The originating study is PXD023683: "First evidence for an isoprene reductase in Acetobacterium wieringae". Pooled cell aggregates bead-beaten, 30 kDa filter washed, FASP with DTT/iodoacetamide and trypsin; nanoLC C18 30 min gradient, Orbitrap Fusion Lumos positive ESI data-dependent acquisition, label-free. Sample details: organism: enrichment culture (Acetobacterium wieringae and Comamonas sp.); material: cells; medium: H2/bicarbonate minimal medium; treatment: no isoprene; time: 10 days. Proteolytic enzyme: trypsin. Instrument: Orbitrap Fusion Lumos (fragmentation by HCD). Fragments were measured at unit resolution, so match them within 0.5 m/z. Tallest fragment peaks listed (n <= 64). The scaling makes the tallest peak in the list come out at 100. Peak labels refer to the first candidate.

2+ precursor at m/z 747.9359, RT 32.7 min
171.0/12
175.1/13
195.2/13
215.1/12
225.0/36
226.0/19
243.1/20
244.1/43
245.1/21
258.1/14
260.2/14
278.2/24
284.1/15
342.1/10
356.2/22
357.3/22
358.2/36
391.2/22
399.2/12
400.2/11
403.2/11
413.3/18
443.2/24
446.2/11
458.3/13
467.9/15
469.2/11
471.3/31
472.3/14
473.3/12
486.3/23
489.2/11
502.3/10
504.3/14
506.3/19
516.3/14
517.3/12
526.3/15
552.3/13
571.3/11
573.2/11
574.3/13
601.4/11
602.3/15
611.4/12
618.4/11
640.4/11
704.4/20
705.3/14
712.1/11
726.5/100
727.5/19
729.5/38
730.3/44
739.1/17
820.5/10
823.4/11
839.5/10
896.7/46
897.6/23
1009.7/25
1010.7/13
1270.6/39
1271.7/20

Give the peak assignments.
- y1, 175.1
- a2, 215.1
- b2-H2O, 225.0
- b2, 243.1
- b3, 357.3
- a4, 458.3
- b4, 486.3
- y4, 516.3
- a5, 571.3
- y5-H2O, 611.4
- y6, 726.5
- y6 iso1, 727.5
- precursor-H2O++, 739.1
- y7, 839.5
- y8, 896.7
- y8 iso1, 897.6
- y9, 1009.7
- y9 iso1, 1010.7

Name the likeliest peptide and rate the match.
IENELGIPIVNKR, near certain, 99%

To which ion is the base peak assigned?
The identity of the m/z 726.5 peak is y6: the last 6 residues (PIVNKR), charge 1+.

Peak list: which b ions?
b2, b3 and b4.